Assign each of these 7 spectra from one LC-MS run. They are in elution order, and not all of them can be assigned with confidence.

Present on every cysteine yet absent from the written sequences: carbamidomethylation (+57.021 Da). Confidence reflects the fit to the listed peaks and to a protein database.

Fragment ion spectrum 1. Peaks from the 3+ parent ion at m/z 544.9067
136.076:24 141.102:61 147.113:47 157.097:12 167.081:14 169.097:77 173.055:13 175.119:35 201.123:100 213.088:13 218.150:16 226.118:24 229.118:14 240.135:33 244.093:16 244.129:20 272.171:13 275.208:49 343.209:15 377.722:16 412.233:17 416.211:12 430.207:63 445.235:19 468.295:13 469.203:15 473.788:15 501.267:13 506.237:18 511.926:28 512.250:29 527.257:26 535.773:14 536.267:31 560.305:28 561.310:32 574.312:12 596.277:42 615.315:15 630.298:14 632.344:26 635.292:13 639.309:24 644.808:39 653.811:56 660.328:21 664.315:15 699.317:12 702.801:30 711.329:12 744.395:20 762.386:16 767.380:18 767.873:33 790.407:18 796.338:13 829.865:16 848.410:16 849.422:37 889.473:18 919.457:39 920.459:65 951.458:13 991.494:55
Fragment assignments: nothing assigned
Hits: no reliable match

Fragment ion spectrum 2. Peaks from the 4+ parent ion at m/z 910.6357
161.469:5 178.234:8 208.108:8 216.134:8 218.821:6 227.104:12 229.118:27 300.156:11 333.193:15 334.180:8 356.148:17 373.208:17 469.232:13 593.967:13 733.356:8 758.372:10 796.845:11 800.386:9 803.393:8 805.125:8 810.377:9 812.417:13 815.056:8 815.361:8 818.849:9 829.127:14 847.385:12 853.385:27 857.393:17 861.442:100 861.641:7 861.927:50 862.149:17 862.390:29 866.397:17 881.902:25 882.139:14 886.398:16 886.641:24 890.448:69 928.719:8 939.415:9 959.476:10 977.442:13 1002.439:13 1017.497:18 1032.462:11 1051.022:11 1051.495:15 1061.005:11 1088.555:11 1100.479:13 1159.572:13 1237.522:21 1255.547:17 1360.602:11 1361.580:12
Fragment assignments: nothing assigned
Hits: unidentified

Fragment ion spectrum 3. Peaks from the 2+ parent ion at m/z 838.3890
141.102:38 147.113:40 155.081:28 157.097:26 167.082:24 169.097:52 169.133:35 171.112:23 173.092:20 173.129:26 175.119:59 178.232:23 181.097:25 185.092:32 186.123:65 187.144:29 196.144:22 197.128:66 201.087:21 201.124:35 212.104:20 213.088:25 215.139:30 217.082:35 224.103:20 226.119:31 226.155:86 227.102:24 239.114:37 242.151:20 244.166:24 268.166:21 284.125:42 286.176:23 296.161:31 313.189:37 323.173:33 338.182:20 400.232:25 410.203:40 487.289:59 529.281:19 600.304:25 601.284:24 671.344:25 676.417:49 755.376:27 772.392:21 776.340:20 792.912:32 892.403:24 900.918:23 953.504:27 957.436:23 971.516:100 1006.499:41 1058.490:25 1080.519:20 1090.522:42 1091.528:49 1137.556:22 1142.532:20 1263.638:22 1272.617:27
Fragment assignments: nothing assigned
Hits: no peptide assigned

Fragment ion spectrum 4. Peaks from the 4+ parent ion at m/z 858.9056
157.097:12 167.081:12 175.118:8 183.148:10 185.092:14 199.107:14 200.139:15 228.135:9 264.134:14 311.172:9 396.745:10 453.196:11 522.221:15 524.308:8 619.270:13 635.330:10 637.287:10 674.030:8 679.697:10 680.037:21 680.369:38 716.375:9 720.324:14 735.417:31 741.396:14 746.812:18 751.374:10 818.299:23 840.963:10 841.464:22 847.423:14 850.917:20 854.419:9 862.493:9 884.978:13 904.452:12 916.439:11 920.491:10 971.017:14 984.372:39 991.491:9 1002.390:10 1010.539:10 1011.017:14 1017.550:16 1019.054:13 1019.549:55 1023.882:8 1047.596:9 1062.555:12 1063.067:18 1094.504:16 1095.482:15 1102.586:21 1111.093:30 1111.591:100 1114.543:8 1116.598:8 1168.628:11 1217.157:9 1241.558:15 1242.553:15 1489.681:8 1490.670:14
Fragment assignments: nothing assigned
Hits: none found

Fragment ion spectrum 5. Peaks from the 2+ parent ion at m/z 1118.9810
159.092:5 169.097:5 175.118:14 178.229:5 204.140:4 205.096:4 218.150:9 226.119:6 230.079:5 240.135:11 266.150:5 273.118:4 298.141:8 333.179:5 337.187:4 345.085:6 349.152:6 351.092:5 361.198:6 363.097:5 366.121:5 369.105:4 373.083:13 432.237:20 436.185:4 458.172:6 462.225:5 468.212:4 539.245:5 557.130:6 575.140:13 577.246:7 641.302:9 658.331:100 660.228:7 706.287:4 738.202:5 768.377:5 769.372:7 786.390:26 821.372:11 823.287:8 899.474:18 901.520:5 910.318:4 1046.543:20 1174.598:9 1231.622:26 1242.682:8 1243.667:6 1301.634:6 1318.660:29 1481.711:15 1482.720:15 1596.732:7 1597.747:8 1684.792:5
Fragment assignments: nothing assigned
Hits: no reliable match

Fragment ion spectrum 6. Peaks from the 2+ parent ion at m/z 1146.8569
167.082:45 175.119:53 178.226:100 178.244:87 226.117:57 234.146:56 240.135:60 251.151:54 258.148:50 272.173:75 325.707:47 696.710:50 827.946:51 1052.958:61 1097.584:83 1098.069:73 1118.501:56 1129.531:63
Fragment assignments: nothing assigned
Hits: unassigned

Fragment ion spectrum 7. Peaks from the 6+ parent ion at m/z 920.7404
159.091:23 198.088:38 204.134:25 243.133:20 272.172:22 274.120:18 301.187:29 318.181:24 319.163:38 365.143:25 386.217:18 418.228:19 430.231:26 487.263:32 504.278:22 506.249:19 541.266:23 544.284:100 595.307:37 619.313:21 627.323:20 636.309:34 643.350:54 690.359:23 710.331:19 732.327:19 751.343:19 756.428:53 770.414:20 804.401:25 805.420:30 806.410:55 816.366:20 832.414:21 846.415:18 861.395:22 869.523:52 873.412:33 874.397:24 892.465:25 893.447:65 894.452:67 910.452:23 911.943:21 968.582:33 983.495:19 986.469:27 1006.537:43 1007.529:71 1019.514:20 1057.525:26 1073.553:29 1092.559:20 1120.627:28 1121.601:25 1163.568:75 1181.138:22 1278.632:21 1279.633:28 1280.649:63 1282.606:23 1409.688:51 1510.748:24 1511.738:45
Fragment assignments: nothing assigned
Hits: no peptide assigned

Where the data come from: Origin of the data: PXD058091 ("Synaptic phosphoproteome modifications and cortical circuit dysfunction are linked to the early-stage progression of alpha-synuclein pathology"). Organism of origin: Mus musculus. The sample: strain: C57; material: sensorimotor cortex homogenate; treatment: monomeric alpha-synuclein (control); time: 3 months post-injection; extract: phosphopeptide enrichment (PolyMAC). Proteolysis: trypsin. For these measurements the instrument was Orbitrap Fusion Lumos and fragmentation was done by HCD.